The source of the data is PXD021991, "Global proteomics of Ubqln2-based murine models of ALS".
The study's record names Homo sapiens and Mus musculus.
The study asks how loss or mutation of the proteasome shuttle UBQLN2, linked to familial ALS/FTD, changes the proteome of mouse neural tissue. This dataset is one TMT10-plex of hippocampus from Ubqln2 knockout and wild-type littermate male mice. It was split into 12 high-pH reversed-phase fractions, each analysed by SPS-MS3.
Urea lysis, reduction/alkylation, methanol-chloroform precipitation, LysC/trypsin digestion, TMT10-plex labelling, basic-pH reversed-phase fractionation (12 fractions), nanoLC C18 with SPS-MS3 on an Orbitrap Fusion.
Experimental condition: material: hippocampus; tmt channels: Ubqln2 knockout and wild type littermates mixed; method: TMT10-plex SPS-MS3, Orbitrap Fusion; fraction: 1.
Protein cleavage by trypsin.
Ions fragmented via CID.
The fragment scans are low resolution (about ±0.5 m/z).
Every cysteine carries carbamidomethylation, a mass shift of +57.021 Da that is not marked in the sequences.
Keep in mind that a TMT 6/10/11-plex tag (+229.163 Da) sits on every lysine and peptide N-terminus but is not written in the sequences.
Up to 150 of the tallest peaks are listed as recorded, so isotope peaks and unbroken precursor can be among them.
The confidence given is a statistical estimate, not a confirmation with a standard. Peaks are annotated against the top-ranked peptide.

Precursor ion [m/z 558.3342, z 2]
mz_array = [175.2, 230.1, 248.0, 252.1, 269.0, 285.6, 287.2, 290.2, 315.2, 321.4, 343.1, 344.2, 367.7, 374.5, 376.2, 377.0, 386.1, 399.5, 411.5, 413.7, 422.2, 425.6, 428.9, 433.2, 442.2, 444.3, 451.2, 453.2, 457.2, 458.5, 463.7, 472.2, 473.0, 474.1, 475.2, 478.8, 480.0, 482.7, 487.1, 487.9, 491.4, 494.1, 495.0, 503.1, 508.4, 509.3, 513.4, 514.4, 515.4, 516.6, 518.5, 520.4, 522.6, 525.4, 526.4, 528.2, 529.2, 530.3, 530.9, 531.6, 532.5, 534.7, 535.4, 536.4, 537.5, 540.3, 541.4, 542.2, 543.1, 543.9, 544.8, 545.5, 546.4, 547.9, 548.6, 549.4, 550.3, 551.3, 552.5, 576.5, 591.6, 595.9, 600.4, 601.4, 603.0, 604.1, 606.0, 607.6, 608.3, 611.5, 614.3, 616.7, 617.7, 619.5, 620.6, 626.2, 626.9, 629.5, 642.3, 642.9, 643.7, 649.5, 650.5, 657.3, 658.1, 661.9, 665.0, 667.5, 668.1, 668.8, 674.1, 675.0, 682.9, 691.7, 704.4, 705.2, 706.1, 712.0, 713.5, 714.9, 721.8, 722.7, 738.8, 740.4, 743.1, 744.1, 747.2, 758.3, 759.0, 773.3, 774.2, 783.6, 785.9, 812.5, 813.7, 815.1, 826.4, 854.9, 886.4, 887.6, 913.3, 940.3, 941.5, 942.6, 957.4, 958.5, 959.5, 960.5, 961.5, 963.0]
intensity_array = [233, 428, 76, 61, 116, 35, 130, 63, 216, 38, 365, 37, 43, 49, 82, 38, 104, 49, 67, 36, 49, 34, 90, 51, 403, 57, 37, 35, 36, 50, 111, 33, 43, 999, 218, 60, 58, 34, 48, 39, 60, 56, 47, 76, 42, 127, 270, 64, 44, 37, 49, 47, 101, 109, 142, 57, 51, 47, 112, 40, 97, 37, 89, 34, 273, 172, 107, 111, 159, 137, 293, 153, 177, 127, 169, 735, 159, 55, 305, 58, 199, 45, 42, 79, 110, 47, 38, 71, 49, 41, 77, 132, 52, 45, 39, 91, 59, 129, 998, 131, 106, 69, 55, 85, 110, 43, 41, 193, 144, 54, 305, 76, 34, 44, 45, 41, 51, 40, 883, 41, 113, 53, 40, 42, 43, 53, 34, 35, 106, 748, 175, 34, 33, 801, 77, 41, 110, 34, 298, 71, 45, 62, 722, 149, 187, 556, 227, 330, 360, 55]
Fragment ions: 474.1: y4+, 642.3: b4+, 713.5: b5+, 812.5: b6+, 773.3: y7+, 549.4: precursor-H2O++, 941.5: b7+, 442.2: b2+, 343.1: b1+, 674.1: y6+, 513.4: b3+, 175.2: y1+, 475.2: y4+ isotope, 315.2: a1+, 774.2: y7+ isotope, 942.6: b7+ isotope, 603.0: y5+, 386.1: y3-NH3+, 675.0: y6+ isotope, 514.4: b3+ isotope, 604.1: y5+ isotope
Peptide: LVAEAVER (99%)
Mods: only the fixed ones
Calculated mass: 1114.6549 Da
Error: -1.0 ppm
Explained intensity: 42%
Observed mass: 1114.654 Da